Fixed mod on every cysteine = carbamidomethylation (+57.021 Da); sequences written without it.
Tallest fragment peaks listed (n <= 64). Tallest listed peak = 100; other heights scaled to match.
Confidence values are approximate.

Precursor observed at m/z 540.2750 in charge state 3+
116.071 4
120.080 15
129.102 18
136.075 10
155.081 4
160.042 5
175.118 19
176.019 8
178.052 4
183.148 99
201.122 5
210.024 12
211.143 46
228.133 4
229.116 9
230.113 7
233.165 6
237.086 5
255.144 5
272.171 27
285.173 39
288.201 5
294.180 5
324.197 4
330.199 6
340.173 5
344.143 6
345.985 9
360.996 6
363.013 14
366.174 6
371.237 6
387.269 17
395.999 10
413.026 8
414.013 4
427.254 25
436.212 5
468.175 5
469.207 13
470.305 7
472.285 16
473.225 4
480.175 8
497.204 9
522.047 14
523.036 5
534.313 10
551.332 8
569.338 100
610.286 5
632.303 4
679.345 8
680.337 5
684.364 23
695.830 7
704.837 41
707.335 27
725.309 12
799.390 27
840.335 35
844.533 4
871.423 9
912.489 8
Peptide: GEATKGYLDDPTVPR
Match confidence: 99%
Calculated mass: 1617.7999 Da; Matched intensity: 36%; Measured neutral mass: 1617.803 Da
Marked peaks: y(1)+ at 175.12; y(2)+ at 272.17; y(3)+ at 371.24; y(4)+ at 472.29; y(5)+ at 569.34; y(5)++ at 285.17; y(6)+ at 684.36; y(7)+ at 799.39; b(7)+ at 707.34; y(2)-NH3+ at 255.14; y(4)-NH3++ at 228.13; y(5)-H2O+ at 551.33; a(3)+ at 230.11; LDD internal at 344.14; imm. Y at 136.08

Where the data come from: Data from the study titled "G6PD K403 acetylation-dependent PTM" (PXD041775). The biological source of the sample is Homo sapiens. Conditions of this sample: strain: HEK293T; material: immunoprecipitated Flag-tagged G6PD (gel band); extract: anti-Flag immunoprecipitation, in-gel tryptic digest. Digestion: trypsin. Instrument: Q Exactive; fragmentation: HCD.